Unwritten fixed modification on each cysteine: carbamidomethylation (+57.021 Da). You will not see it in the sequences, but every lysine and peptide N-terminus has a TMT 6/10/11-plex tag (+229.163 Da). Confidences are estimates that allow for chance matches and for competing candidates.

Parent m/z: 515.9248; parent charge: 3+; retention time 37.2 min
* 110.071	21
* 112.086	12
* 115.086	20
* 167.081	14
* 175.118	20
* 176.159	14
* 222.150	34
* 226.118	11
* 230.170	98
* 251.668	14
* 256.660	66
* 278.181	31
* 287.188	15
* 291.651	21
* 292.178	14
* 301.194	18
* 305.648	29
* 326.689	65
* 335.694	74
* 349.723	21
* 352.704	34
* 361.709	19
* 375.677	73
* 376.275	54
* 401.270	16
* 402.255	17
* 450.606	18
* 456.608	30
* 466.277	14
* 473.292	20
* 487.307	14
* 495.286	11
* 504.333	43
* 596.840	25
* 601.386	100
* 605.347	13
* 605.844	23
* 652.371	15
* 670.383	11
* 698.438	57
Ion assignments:
- y1, 376.275
- y2, 504.333
- y3, 601.386
- y3++, 301.194
- y4, 698.438
- y4++, 349.723
- b1, 287.188
- b2++, 222.150
- b3++, 305.648
- y2-NH3, 487.307
- b3-H3PO4++, 256.660
- b4-H3PO4++, 292.178
- b5-H3PO4++, 375.677
- internal PQ, 226.118
- R-NH3 immonium, 112.086
- cleaved tag, 230.170
Putative peptide: GRS(+79.97)AS(+79.97)PPQK
Match probability: 0.99
PTMs: phosphorylation on S3 and phosphorylation on S5; Error: +0.4 ppm; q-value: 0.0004; Residues the ladder does not order: A4-S5

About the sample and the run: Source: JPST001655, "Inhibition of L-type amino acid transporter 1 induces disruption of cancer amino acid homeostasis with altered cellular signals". Species sampled: Homo sapiens. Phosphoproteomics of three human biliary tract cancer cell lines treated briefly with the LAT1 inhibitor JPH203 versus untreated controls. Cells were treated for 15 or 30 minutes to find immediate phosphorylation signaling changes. Sample details: material: biliary tract cancer cells; strain: KKU-055; time: 30 min; extract: Fe(III)-IMAC phosphopeptide enrichment. For digestion, trypsin was used. The instrument in this experiment was Q Exactive.